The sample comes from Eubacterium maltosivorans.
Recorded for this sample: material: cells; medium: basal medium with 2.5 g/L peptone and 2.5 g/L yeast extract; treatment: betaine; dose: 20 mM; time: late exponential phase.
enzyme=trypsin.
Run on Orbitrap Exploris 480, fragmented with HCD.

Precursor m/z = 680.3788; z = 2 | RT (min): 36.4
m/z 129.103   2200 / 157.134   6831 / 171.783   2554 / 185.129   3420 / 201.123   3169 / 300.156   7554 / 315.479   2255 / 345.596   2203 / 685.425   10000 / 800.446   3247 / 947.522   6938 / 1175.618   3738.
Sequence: AIDIFDPQLSLK, fairly confident, 90%
PTMs: none; Formula: C63H102N14O19; Theoretical neutral mass: 1358.7446 Da; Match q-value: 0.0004; Protein's organism: Eubacterium maltosivorans; Observed mass: 1358.743 Da; Stretches of unproven order: A1-I2, P7-K12
Ions assigned:
- y6, 685.425
- y7, 800.446
- y8, 947.522
- b2, 185.129
- b3, 300.156
- y1-H2O, 129.103
- a2, 157.134
- internal LS, 201.123